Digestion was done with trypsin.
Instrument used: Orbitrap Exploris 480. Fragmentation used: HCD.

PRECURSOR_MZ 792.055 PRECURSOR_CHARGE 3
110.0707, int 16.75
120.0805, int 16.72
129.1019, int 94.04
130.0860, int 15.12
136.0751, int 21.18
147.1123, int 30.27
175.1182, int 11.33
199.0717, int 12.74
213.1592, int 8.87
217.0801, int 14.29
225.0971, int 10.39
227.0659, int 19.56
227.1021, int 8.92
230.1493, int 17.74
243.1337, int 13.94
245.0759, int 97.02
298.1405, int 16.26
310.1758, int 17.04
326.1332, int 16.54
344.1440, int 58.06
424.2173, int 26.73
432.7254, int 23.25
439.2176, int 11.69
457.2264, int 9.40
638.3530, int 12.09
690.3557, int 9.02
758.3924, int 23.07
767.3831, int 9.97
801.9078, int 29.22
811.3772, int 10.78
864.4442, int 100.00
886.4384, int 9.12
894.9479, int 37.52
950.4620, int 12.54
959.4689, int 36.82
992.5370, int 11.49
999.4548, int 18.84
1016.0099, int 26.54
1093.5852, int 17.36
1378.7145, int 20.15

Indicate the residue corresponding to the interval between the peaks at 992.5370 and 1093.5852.
It works out to 101.0482, which fits threonine (T) (residue mass 101.0477).

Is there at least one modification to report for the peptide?
No, none to report.

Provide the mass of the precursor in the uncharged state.
The neutral mass is 2373.143 Da, from (m/z − 1.00728) × 3.

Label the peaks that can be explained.
y1 +K (147.11), y2 +Y (310.18), y3 +N (424.22), y5 +TI (638.35), y7 +PE (864.44), y7²⁺ (432.73), y8 +K (992.54), y9 +T (1093.59), y12 +GEV (1378.71), y13²⁺ +H (758.39), y14²⁺ +S (801.91), y15²⁺ +W (894.95), y16²⁺ +E (959.47), y17²⁺ +L (1016.01), b2 +ED (245.08), b3 +V (344.14), b4 +L (457.23), y1-H2O (129.10), y1-NH3 (130.09), y15-NH3²⁺ (886.44), y16-H2O²⁺ (950.46), b2-H2O (227.07), b3-H2O (326.13), b4-H2O (439.22), a2 (217.08), internal VL (213.16), internal SH (225.10), internal PE (227.10), internal TK (230.15), internal LE (243.13), Imm-H (110.07), Imm-Y (136.08)

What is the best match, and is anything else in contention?
EDVLEWSHGEVTKPETINYK, 99%

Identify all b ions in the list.
b2, b3 and b4.

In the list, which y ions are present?
y1, y2, y3, y5, y7, y8, y9, y12, y13, y14, y15, y16 and y17.

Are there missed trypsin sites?
No.

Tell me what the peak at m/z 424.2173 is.
m/z 424.2173 is identified as y3, representing the last 3 residues (NYK), charge 1+.